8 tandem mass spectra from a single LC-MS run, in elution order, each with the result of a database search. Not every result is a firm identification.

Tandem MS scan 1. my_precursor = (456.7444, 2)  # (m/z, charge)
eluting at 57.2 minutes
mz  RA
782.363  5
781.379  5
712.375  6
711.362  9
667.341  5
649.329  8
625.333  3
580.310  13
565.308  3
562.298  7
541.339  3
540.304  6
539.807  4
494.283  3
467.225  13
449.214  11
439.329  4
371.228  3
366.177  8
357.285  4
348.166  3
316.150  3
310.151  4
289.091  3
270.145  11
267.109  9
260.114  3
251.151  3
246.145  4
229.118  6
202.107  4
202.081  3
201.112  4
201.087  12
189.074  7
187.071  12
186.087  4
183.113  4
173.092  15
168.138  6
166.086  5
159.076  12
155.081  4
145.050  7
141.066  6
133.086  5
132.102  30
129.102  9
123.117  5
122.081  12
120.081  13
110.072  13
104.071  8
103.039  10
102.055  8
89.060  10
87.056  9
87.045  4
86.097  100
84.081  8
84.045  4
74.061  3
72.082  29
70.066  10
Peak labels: 132.102 [y1], 246.145 [y2], 267.109 [b2], 366.177 [b3], 467.225 [b4], 580.310 [b5], 667.341 [b6], 781.379 [b7], 229.118 [y2-NH3], 316.150 [y3-NH3], 348.166 [b3-H2O], 449.214 [b4-H2O], 562.298 [b5-H2O], 649.329 [b6-H2O], 202.081 [internal SN], 72.082 [V immonium], 74.061 [T immonium], 84.045 [E-H2O immonium], 86.097 [L/I immonium], 87.056 [N immonium], 102.055 [E immonium], 110.072 [H immonium]
Candidate peptides:
1. HEVTLSNL (prob. 98%)
Chemical formula: C39H65N11O14

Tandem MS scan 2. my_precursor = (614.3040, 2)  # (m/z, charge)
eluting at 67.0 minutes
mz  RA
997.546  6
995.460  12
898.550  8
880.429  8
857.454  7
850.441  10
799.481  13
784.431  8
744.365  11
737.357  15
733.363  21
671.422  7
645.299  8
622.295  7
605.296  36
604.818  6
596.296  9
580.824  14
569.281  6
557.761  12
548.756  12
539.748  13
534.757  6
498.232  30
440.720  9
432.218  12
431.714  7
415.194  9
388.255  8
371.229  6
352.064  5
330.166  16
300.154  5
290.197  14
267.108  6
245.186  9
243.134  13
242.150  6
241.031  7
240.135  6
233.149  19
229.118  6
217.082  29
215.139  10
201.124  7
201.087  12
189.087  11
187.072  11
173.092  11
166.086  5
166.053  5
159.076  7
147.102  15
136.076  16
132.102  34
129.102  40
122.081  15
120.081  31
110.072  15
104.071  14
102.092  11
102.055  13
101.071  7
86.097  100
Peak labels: -
Candidate peptides: not identified
Part of the spectrum fits: SEIVQNGRLIV, charge 2, m/z 614.36; its peaks: 217.082 [b2], 330.166 [b3], 671.422 [y6], 799.481 [y7], 898.550 [y8], 997.546 [b9]

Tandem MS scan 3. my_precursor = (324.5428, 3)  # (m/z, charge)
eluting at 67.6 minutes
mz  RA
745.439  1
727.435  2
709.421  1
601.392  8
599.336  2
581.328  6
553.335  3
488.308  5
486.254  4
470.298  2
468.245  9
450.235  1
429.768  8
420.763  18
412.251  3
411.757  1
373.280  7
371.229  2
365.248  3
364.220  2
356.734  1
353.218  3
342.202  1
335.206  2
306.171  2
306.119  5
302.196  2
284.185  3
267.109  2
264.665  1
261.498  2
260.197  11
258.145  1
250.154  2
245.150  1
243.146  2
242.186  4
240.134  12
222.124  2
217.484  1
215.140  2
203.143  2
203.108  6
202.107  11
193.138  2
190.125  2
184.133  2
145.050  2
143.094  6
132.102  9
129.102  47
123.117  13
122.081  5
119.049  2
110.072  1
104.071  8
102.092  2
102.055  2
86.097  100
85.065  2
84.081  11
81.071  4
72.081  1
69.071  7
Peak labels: -
Candidate peptides: unidentified

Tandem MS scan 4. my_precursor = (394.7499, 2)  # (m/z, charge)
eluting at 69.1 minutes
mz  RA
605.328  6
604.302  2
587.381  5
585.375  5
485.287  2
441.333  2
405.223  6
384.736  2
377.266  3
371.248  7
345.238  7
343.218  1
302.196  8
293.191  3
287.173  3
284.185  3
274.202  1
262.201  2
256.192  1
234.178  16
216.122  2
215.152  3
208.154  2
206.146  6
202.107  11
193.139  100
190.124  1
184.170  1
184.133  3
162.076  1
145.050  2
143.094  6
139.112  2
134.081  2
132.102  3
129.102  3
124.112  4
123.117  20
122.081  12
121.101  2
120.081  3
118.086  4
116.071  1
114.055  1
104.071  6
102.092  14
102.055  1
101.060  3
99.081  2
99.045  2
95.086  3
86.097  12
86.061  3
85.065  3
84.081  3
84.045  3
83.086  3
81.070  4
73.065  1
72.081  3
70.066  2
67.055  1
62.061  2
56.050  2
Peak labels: -
Candidate peptides: none found

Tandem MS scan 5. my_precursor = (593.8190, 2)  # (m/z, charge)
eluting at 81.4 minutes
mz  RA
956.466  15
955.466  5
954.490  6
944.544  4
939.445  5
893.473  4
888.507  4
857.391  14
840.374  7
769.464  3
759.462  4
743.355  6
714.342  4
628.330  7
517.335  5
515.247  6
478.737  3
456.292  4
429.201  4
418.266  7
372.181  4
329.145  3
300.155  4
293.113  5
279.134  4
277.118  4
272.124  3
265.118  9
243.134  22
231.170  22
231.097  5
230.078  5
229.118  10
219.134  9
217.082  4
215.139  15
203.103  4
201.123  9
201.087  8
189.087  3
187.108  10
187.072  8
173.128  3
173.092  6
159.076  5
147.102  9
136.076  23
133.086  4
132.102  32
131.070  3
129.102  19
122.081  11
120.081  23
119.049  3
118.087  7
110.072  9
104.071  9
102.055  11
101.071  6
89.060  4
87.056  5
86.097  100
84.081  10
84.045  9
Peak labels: 132.102 [y1], 231.170 [y2], 243.134 [b2], 515.247 [b5], 628.330 [b6], 743.355 [b7], 857.391 [b8], 956.466 [b9], 840.374 [b8-NH3], 939.445 [b9-NH3], 215.139 [a2], 159.076 [internal AS], 173.092 [internal EA-CO], 201.087 [internal EA], 201.123 [internal ID-CO], 229.118 [internal ID], 230.078 [internal DN], 329.145 [internal DNV], 84.045 [E-H2O immonium], 86.097 [L/I immonium], 87.056 [N immonium], 102.055 [E immonium]
Candidate peptides:
1. IEASNIDNVVL (prob. 98%)
Chemical formula: C51H87N13O19

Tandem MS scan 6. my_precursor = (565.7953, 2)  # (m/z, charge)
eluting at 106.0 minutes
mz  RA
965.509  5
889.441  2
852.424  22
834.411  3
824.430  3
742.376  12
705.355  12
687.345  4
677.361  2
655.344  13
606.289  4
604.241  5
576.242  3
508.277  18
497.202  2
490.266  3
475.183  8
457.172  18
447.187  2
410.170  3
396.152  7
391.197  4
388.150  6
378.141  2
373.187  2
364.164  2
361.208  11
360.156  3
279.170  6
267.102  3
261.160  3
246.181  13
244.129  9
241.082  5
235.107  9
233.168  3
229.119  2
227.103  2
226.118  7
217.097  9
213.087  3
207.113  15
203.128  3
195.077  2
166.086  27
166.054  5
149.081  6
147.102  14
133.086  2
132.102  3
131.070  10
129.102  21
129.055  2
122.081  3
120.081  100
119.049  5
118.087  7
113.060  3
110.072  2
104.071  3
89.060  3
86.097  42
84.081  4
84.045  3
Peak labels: 166.086 [y1], 279.170 [y2], 396.152 [b3], 606.289 [b5], 705.355 [b6], 852.424 [b7], 965.509 [b8], 261.160 [y2-H2O], 241.082 [b2-H2O], 378.141 [b3-H2O], 687.345 [b6-H2O], 834.411 [b7-H2O], 677.361 [a6], 824.430 [a7], 364.164 [internal EHP], 84.045 [E-H2O immonium], 86.097 [L/I immonium], 110.072 [H immonium], 120.081 [F immonium]
Candidate peptides:
1. EEHPLVFLF (prob. 90%)
Chemical formula: C56H79N11O14

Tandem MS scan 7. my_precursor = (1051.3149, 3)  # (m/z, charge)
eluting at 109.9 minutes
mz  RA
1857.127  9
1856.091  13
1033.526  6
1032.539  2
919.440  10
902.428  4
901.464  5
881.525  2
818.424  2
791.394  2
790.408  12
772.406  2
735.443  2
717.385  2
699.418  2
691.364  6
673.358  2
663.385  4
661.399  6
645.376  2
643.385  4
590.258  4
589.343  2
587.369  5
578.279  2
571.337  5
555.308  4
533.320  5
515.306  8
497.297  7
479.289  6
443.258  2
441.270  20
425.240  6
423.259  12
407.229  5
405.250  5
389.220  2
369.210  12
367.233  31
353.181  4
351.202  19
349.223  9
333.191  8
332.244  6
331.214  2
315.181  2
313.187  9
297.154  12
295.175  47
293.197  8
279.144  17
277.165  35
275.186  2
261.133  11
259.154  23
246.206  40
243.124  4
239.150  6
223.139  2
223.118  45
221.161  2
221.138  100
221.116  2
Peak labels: -
Candidate peptides: no confident match

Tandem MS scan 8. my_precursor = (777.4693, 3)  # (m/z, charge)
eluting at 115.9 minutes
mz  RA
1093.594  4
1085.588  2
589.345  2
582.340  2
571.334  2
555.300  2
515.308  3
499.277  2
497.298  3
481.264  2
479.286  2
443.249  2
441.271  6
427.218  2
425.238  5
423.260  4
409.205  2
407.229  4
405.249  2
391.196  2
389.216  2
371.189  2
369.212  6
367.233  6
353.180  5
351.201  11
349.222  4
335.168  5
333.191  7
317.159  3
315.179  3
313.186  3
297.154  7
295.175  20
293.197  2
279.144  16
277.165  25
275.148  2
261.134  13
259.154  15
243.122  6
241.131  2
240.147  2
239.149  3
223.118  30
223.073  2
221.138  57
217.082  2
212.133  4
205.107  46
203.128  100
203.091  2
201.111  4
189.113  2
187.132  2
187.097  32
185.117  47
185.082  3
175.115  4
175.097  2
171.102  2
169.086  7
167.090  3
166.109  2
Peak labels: -
Candidate peptides: no confident match

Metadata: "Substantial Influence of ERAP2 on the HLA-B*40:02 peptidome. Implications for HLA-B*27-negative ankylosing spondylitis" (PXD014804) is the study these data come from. Organism(s): Homo sapiens. Sample conditions: strain: HMy2.C1R transfected with HLA-B*40:02; material: B lymphoblastoid cells; extract: HLA class I-bound peptides (W6/32 immunoaffinity, acid elution). Digestion enzyme: none used. These are HCD spectra acquired on Q Exactive.